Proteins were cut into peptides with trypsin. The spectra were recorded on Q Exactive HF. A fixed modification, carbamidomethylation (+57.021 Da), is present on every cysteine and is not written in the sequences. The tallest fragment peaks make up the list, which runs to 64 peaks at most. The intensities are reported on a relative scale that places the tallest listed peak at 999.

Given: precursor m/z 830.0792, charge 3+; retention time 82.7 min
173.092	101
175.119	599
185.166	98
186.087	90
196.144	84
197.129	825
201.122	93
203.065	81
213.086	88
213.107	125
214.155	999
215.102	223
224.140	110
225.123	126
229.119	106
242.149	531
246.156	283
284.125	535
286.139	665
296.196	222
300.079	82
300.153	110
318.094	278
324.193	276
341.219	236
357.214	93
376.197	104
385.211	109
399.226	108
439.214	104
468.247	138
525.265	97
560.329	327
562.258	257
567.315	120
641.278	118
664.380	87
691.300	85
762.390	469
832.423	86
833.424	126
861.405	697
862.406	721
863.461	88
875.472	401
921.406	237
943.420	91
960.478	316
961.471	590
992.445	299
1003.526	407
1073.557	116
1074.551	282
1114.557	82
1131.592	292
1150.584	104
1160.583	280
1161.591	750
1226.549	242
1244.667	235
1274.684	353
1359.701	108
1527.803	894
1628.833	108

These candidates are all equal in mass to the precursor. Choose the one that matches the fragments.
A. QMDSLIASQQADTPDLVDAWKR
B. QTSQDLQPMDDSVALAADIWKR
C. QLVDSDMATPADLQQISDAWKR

Answer: C
Ion types: b and y; matched: 2 for A, 1 for B and 12 for C.

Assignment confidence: 0.99
Matched peaks: int(AT) at 173.09; y1 at 175.12; int(IS) at 201.12; int(DS) at 203.07; a2 at 214.16; int(VD) at 215.10; b2-18 at 224.14; b2-17 at 225.12; int(DL) at 229.12; b2 at 242.15; int(PAD) at 284.13; int(ADL) at 300.15; int(DSD) at 318.09; b3-17 at 324.19; b3 at 341.22; b4-17 at 439.21; b5-18 at 525.27; y4 at 560.33; b6-17 at 641.28; y6 at 762.39; y7 at 875.47; b9-18 at 943.42; y8 at 1003.53; y9-17 at 1114.56; y9 at 1131.59; b12-18 at 1226.55; y10 at 1244.67; y11 at 1359.70; y13 at 1527.80; y14 at 1628.83
Further peaks fit a co-eluting peptide: VGEVLSLVGLEGEGGSR/2 at m/z 829.44, with b3 at 286.14; y4 at 376.20; b4 at 385.21; y6 at 562.26; y7 at 691.30; y9 at 861.41; y10 at 960.48; y11 at 1073.56; y12 at 1160.58